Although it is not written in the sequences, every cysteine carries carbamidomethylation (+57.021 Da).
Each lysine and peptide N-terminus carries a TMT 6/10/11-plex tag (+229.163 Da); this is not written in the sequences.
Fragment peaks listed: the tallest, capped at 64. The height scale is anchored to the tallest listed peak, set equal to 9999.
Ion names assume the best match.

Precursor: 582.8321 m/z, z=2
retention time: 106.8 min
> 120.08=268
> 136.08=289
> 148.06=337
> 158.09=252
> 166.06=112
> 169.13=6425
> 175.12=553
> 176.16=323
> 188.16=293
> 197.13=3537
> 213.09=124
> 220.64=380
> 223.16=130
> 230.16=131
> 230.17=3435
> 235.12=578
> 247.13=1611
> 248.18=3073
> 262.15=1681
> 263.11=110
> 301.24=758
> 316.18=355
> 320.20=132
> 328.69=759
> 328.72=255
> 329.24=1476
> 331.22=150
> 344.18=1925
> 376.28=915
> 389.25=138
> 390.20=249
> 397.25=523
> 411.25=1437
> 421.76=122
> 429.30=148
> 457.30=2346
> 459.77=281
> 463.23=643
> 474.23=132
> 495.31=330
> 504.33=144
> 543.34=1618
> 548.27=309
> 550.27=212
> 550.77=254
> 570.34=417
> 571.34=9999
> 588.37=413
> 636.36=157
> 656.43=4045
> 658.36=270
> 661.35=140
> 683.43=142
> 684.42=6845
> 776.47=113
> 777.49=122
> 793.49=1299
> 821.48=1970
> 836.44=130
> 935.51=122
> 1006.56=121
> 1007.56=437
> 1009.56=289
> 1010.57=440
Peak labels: 148.06 (y1); 247.13 (y2); 344.18 (y3); 329.24 (b1); 457.30 (b2); 571.34 (b3); 684.42 (b4); 821.48 (b5); 411.25 (b5^2+); 459.77 (b6^2+); 463.23 (y4-H2O); 301.24 (a1); 429.30 (a2); 543.34 (a3); 656.43 (a4); 793.49 (a5); 169.13 (int. PV-CO); 197.13 (int. PV); 235.12 (int. HP); 230.17 (cleaved tag)
Proposed sequence: VQNIHPVE
Estimated probability: 99%
Modified residues: only the fixed ones
Formula: C49[13C]4H86N13[15N]O15
Bond coverage: 7 of 7
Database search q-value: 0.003
Protein's organism: Homo sapiens
Cleavage: one end was not made by the enzyme
Residues the ladder does not order: none

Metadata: The specimen is from Homo sapiens. For digestion, trypsin was used. Fragmentation by HCD; spectra measured on Q Exactive.